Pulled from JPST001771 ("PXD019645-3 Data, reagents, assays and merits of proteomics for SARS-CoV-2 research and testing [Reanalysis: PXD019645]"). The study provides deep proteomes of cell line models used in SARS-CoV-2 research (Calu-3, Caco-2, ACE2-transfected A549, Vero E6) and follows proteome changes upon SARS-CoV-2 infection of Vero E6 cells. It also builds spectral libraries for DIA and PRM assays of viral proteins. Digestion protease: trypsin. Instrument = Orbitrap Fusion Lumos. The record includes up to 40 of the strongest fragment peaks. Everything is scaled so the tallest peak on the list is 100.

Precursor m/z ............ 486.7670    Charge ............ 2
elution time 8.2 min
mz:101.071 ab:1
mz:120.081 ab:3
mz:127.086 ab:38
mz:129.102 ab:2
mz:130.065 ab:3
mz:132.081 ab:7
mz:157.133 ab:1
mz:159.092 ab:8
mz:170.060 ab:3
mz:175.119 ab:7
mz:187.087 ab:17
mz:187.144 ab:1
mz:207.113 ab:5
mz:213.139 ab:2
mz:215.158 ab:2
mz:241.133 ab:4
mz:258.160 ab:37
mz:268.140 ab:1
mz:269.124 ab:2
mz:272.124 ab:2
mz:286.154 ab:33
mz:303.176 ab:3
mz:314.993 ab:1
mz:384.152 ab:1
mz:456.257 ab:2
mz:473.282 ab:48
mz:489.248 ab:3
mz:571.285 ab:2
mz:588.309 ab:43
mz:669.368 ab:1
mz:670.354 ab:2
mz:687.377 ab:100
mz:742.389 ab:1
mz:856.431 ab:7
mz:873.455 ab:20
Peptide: VWVDGIQR 0.99
Modified residues: none; Bonds covered: 6 of 7; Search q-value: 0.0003; Neutral mass: 971.519 Da
Assigned peaks: 101.07: Imm-Q, 159.09: Imm-W, 175.12: y1, 258.16: a2, 272.12: internal-VDG, 286.15: b2, 303.18: y2, 456.26: y4-NH3, 473.28: y4, 571.29: y5-NH3, 588.31: y5, 669.37: y6-H2O, 670.35: b6, 687.38: y6, 856.43: y7-NH3, 873.46: y7